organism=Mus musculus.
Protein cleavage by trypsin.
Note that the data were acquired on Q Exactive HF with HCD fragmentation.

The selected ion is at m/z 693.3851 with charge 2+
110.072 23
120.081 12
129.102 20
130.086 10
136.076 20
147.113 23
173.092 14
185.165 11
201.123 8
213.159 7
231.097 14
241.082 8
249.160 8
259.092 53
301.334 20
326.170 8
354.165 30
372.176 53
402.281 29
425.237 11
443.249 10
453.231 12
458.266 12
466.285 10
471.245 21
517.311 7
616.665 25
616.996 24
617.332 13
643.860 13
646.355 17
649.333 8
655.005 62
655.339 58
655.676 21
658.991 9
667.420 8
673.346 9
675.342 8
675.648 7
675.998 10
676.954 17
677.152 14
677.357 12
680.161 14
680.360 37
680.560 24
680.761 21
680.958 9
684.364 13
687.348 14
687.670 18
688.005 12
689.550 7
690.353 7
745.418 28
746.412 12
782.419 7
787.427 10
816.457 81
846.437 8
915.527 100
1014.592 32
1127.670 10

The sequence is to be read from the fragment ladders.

Precursor record: m/z 693.3851 | charge 2+ | neutral mass 1384.756 Da.

y series, C-terminal end first, starting from the mass of water plus a proton (19.018):
y1 147.113: +128.095 = K
y3 402.281: +255.168 = a gap that could be R + V
y4 517.311: +115.030 = D
y5 646.355: +129.044 = E
y6 745.418: +99.063 = V
y7 816.457: +71.039 = A
y8 915.527: +99.070 = V
y9 1014.592: +99.065 = V
y10 1127.670: +113.078 = L/I
Subtract the last y ion from the whole peptide (MH+): 258.09 = possibly E + E

Here is the b series, read from the N-terminus and starting from a proton (1.007):
b2 259.092: +258.085 = possibly E + E
b3 372.176: +113.084 = L/I
b4 471.245: +99.069 = V

Combined: <gap 258.085>LVVAVED<gap 255.168>K. These steps give only the mass of each gap. Any L could be I.

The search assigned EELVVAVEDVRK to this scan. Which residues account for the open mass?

The gap of 258.085 is EE, calculated 258.085.
The gap of 255.168 is VR, calculated 255.170.
Calculated mass 1384.756 Da; observed 1384.756 Da.

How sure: very high, 99%
Marked peaks: y1-H2O+ at 129.102 | y1-NH3+ at 130.086 | y1+ at 147.113 | LV-CO internal at 185.165 | LV internal at 213.159 | a2+ at 231.097 | b2-H2O+ at 241.082 | b2+ at 259.092 | b3-H2O+ at 354.165 | b3+ at 372.176 | y3+ at 402.281 | a4+ at 443.249 | b4-H2O+ at 453.231 | y8++ at 458.266 | b4+ at 471.245 | y4+ at 517.311 | y5+ at 646.355 | y6+ at 745.418 | y7+ at 816.457 | y8+ at 915.527 | y9+ at 1014.592 | y10+ at 1127.670